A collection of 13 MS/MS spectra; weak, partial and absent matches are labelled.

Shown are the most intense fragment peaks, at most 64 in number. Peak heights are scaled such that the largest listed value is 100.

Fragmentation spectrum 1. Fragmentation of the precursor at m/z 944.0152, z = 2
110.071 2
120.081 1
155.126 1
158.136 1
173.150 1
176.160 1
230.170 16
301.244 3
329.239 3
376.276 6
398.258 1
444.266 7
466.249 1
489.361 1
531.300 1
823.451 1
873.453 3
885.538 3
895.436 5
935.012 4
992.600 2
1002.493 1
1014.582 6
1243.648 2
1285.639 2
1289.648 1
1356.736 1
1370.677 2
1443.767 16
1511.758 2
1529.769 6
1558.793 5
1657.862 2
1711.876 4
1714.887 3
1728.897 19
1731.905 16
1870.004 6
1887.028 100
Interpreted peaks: none made
Leading candidate: no peptide assigned

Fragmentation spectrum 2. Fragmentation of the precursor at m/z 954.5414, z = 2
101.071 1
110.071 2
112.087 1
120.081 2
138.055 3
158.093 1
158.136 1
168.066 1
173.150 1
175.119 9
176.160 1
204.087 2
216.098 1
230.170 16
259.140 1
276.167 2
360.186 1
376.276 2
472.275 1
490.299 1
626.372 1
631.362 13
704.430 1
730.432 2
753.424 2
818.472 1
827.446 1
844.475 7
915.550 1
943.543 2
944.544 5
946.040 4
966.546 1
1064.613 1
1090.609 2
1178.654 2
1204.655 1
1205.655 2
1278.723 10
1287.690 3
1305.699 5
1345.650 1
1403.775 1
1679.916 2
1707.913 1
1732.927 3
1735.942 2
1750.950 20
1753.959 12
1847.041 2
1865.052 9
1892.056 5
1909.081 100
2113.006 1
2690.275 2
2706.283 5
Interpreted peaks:
y1 +R	175.119
y2 +T	276.167
y4 +LT	490.299
y6 +TI	704.430
y7 +N	818.472
y9 +VF	1064.613
y10 +N	1178.654
b4	631.362
b5 +V	730.432
b6 +N	844.475
b7 +V	943.543
b7^2	472.275
b8 +F	1090.609
b9 +N	1204.655
b10 +T	1305.699
y1-NH3	158.093
y2-NH3	259.140
y3-NH3	360.186
b6-NH3	827.446
b10-H2O	1287.690
a7	915.550
immonium R-NH3	112.087
immonium F	120.081
tag ion	230.170
b9 13C	1205.655
Leading candidate: (+229.16)-KGTDVNVFNTILTTR (prob. 0.90); K(+229.16)GTDVNVFNTILTTR (prob. 0.10)
These differ only in where the modification sits.
Share of listed intensity explained: 28%
Protein: Annexin A1 (ANXA1, P04083)
Taxon: Homo sapiens
Order taken from the database: K1-D4, L12-T13

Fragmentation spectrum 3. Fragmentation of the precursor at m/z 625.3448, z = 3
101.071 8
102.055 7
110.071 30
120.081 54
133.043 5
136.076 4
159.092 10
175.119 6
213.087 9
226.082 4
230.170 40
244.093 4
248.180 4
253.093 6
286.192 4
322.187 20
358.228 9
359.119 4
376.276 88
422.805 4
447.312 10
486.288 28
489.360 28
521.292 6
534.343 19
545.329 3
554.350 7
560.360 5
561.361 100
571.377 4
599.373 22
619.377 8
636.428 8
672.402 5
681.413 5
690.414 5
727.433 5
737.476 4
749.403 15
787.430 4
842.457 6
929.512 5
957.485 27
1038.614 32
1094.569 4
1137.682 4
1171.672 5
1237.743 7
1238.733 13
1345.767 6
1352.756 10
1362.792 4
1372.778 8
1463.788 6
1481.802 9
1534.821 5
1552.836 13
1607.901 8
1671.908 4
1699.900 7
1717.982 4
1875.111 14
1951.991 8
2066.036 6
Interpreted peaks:
y1 +K(+229.16)	376.276
y3 +QW	690.414
b1 +(+229.16)-Q	358.228
b2 +Q	486.288
b3 +I	599.373
b4 +Q	727.433
b5 +N(+0.98)	842.457
b6 +D	957.485
y2-NH3	545.329
y3-H2O	672.402
y4-NH3	787.430
a3	571.377
int QN(+0.98)D	359.119
immonium Q	101.071
immonium W	159.092
tag ion	230.170
Leading candidate: (+229.16)-QQIQN(+0.98)DLNQWK(+229.16) (prob. 0.98)
Share of listed intensity explained: 32%
Protein: Desmoplakin (DSP, P15924)
Taxon: Homo sapiens
Order taken from the database: L7-N8, Q9-W10

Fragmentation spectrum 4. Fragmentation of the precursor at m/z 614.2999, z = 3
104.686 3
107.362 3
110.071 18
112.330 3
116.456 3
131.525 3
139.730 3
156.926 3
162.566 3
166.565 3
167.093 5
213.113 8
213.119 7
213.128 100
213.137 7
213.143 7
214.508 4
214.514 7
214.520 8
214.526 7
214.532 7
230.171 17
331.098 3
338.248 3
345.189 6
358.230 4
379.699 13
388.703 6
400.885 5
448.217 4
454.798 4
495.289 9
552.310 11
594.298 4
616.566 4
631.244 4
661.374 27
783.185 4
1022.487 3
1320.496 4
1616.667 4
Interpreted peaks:
b2 +(+229.16)-AG	358.230
b3 +H	495.289
b4 +G	552.310
b5^2 +H	345.189
b6^2 +S	388.703
b6-H2O^2	379.699
immonium H	110.071
tag ion	230.171
Leading candidate: (+229.16)-AGHGHSADSSRQ(+0.98)SGTR (prob. 0.45)

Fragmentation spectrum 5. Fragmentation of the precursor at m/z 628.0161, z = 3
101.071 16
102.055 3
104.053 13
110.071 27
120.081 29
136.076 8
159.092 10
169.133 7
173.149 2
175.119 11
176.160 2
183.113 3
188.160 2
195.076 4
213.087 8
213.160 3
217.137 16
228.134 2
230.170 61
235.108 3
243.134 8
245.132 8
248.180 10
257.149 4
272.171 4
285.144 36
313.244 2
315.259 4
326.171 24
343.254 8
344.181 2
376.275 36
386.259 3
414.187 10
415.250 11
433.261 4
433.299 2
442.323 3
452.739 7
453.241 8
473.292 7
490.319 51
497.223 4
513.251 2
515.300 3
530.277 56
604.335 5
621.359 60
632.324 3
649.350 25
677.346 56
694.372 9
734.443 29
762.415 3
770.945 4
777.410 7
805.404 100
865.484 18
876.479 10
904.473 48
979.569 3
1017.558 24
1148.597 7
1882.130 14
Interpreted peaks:
y1 +K(+229.16)	376.275
y2 +N	490.319
y3 +M	621.359
y4 +I	734.443
y5 +M	865.484
b2 +(+229.16)-GQ	415.250
b3 +N(+0.98)	530.277
b4 +F	677.346
b5 +Q	805.404
b6 +V	904.473
b7 +L	1017.558
b8 +M	1148.597
y2-NH3	473.292
y3-NH3	604.335
b3-NH3	513.251
a4	649.350
a5	777.410
a6	876.479
int VL	213.160
int LM-CO	217.137
int QV	228.134
int LM	245.132
immonium Q	101.071
immonium M	104.053
immonium F	120.081
tag ion	230.170
Leading candidate: (+229.16)-GQN(+0.98)FQVLMIMNK(+229.16) (prob. 0.99)
Share of listed intensity explained: 72%
Protein: Protein-glutamine gamma-glutamyltransferase E (TGM3, Q08188)
Taxon: Homo sapiens
Order taken from the database: G1-Q2

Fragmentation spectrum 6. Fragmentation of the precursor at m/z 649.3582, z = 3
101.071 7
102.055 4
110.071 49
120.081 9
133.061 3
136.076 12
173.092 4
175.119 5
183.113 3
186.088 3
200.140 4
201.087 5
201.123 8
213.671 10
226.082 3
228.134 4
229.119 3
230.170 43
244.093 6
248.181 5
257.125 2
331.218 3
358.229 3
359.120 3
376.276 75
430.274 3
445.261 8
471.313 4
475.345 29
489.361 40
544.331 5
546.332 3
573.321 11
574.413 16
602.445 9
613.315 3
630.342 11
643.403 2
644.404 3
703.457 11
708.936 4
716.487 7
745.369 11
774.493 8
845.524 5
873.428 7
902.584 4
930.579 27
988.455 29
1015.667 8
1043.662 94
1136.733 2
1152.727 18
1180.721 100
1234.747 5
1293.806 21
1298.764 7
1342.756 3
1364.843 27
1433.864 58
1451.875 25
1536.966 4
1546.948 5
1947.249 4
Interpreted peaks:
y1 +K(+229.16)	376.276
y2 +I	489.361
y3 +L	602.445
y4 +N	716.487
y5 +E	845.524
b1 +(+229.16)-T	331.218
b2 +N	445.261
b3 +Q	573.321
b4 +G	630.342
b5 +N(+0.98)	745.369
b6 +Q	873.428
b7 +D	988.455
b4-NH3	613.315
int N(+0.98)QD	359.120
immonium Q	101.071
immonium E	102.055
tag ion	230.170
Leading candidate: (+229.16)-TNQGN(+0.98)QDLENLIK(+229.16) (prob. 0.99)
Share of listed intensity explained: 30%
Protein: Sciellin (SCEL, O95171)
Taxon: Homo sapiens
Order taken from the database: none

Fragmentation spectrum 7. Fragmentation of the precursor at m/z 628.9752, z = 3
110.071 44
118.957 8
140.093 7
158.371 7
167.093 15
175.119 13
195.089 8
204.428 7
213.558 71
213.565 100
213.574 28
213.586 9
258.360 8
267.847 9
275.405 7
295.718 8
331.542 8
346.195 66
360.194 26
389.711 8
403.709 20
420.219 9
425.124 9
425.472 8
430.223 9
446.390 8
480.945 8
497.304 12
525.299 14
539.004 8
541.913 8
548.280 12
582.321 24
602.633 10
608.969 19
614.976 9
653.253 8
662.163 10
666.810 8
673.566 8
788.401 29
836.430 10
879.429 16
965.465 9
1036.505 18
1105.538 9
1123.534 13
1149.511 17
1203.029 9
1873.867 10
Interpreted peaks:
y1 +R	175.119
y4 +SGT	420.219
y8	879.429
b3 +(+229.16)-ASH	525.299
b4 +G	582.321
b5^2 +H	360.194
b6^2 +S	403.709
y11-NH3	1149.511
b6-H2O	788.401
b7-H2O^2	430.223
a3	497.304
immonium H	110.071
Leading candidate: (+229.16)-ASHGHSAESSRQ(+0.98)SGTR (prob. 0.80)

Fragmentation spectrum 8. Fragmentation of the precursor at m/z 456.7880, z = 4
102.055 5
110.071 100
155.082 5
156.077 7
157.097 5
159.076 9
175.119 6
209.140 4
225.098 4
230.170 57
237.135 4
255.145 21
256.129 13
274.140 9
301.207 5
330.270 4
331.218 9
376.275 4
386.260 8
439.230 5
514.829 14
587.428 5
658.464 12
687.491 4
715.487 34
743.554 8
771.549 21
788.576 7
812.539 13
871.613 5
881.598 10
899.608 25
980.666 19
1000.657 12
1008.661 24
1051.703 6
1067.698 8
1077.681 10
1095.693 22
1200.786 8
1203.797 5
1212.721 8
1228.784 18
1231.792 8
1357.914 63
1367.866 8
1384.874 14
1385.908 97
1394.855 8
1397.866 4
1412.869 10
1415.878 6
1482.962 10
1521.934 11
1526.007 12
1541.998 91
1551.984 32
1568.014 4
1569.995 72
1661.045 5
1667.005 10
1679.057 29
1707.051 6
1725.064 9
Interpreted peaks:
y2 +HV	255.145
y4 +PS	439.230
b1 +(+229.16)-A	301.207
b2 +K(+229.16)	658.464
b3 +L	771.549
b4 +Q	899.608
b5^2 +E	514.829
b6 +K(+229.16)	1385.908
b7 +P	1482.962
b8 +S	1569.995
b9 +H	1707.051
y2-H2O	237.135
b4-H2O	881.598
b8-H2O	1551.984
a3	743.554
a4	871.613
a6	1357.914
a8	1541.998
a9	1679.057
int SH	225.098
immonium E	102.055
immonium H	110.071
tag ion	230.170
Leading candidate: (+229.16)-AK(+229.16)LQEK(+229.16)PSHV (prob. 0.99)
Share of listed intensity explained: 64%
Protein: Serine protease inhibitor Kazal-type 5 (SPINK5, Q9NQ38)
Taxon: Homo sapiens
Order taken from the database: none

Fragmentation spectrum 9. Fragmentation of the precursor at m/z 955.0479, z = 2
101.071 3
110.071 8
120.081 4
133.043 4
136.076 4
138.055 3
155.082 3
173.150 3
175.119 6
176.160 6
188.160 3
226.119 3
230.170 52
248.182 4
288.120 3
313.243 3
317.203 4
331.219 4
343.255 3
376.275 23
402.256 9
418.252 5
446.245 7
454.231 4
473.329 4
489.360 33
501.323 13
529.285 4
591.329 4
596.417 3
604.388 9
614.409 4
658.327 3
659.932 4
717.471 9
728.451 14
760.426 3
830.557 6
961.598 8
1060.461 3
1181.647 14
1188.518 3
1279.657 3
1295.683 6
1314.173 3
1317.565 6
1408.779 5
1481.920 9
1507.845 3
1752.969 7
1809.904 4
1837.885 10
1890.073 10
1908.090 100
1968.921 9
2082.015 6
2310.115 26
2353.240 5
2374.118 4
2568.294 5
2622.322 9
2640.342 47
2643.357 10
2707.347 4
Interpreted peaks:
y1 +R	175.119
y11	1181.647
y11^2	591.329
y12 +N	1295.683
y13 +I	1408.779
b1 +(+229.16)-T	331.219
b2 +A	402.256
b3 +V	501.323
b4 +I	614.409
b5 +N	728.451
b12	1507.845
a3	473.329
immonium Q	101.071
immonium C(cam)	133.043
tag ion	230.170
Leading candidate: (+229.16)-TAVINPPQAC(+57.02)ILAVGR (prob. 0.90)
Share of listed intensity explained: 24%
Protein: Pyruvate dehydrogenase protein X component, mitochondrial (PDHX, O00330)
Taxon: Homo sapiens
Order taken from the database: P6-L12, A13-G15

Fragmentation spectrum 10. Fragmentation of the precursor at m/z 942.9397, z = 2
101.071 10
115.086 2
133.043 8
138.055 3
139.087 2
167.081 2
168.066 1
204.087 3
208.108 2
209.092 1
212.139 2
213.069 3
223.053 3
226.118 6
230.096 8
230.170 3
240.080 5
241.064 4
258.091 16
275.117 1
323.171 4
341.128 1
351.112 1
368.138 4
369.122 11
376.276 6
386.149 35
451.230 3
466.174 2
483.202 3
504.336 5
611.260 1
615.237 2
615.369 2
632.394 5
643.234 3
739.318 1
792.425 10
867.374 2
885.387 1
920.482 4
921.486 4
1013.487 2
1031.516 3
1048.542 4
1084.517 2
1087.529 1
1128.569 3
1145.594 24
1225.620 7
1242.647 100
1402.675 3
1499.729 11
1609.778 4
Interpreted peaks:
y1 +K(+229.16)	376.276
y2 +Q	504.336
y3 +Q	632.394
y4 +C(+57.02)	792.425
y5 +Q	920.482
y6 +Q	1048.542
y7 +P	1145.594
y8 +P	1242.647
y9 +C(+57.02)	1402.675
y10 +P	1499.729
b2 +C(+57.02)P	258.091
b3 +Q	386.149
b4 +P	483.202
b5 +C(+57.02)	643.234
y3-NH3	615.369
y6-NH3	1031.516
y7-NH3	1128.569
y8-NH3	1225.620
b2-H2O	240.080
b3-H2O	368.138
b3-NH3	369.122
b4-NH3	466.174
a1	133.043
a2	230.096
a5	615.237
int PQ	226.118
int PQP	323.171
int PPQQ	451.230
int PPQQC(+57.02)	611.260
int PPQQC(+57.02)Q	739.318
immonium Q	101.071
tag ion	230.170
y5 13C	921.486
Leading candidate: C(+57.02)PQPC(+57.02)PPQQC(+57.02)QQK(+229.16) (prob. 0.99)
Share of listed intensity explained: 87%
Order taken from the database: C1-P2

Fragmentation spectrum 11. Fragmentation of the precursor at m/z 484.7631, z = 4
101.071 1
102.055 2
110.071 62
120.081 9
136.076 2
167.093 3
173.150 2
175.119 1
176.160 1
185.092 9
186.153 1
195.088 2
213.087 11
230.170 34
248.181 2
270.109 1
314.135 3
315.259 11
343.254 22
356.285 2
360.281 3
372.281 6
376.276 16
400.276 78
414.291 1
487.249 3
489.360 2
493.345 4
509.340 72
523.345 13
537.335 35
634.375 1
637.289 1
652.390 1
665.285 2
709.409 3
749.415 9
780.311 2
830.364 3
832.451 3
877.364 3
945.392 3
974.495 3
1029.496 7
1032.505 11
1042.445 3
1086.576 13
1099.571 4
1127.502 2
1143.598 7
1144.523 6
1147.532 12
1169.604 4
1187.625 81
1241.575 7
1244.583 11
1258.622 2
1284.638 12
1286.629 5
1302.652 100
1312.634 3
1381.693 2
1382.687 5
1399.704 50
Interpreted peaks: none made
Leading candidate: unidentified

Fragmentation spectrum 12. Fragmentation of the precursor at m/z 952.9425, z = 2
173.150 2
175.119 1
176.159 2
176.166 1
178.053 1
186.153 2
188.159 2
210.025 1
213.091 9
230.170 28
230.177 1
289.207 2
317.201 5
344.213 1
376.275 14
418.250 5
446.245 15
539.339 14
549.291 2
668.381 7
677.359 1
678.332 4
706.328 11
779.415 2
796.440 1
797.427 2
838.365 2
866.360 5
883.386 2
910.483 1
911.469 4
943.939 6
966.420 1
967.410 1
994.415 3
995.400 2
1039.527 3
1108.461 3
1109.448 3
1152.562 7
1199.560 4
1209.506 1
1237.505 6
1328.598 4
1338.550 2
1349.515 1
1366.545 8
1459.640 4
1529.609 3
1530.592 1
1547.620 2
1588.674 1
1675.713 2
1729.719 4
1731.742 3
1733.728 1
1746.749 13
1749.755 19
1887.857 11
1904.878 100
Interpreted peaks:
y1 +K(+229.16)	376.275
y2 +Y	539.339
y3 +E	668.381
y4 +Q	796.440
y5 +N(+0.98)	911.469
y6 +Q	1039.527
y7 +C(+57.02)	1199.560
y8 +E	1328.598
y9 +M	1459.640
y10 +E	1588.674
b1 +(+229.16)-S	317.201
b2 +E	446.245
b4 +ME	706.328
b5 +C(+57.02)	866.360
b6 +Q	994.415
b7 +N(+0.98)	1109.448
b8 +Q	1237.505
b9 +E	1366.545
b10 +Y	1529.609
y4-NH3	779.415
b9-NH3	1349.515
a1	289.207
a2	418.250
a3	549.291
a4	678.332
a5	838.365
a6	966.420
a8	1209.506
a9	1338.550
precursor-H2O^2	943.939
precursor	1904.878
tag ion	230.170
Leading candidate: (+229.16)-SEMEC(+57.02)QN(+0.98)QEYK(+229.16) (prob. 0.60); (+229.16)-SEMEC(+57.02)Q(+0.98)NQEYK(+229.16) (prob. 0.25); (+229.16)-SEMEC(+57.02)QNQ(+0.98)EYK(+229.16) (prob. 0.10)
These differ only in where the modification sits.
Protein: Keratin, type I cytoskeletal 13 (KRT13, P13646)
Taxon: Homo sapiens

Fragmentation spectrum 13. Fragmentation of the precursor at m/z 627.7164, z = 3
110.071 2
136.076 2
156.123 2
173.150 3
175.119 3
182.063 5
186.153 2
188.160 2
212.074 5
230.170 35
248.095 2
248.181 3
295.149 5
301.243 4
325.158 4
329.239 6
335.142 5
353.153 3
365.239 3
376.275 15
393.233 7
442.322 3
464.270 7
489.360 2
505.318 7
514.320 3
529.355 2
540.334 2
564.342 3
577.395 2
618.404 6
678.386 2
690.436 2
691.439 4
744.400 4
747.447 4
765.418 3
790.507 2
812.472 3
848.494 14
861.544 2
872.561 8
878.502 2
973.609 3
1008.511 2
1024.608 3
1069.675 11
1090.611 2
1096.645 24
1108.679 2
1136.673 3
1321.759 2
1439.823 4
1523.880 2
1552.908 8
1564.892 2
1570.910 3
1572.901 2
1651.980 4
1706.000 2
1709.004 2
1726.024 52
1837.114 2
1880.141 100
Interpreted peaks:
y1 +K(+229.16)	376.275
y4 +TNV	690.436
y9	1439.823
y10 +L	1552.908
b1 +(+229.16)-V	329.239
b2 +L	442.322
b3 +S	529.355
a1	301.243
tag ion	230.170
Leading candidate: (+229.16)-VLSPADK(+229.16)TNVK(+229.16) with a sodium ion in place of a proton (+21.982 Da); the site is not settled (prob. 0.40)

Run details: Sampled organism(s): Homo sapiens. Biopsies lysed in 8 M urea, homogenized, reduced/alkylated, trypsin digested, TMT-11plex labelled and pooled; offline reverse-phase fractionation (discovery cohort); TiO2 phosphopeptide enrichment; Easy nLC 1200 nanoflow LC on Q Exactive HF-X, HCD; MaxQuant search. The proteins underwent trypsin digestion. Analysis was carried out on Q Exactive HF-X. Fragment m/z values are singly charged equivalents where a charge could be assigned, and as recorded otherwise.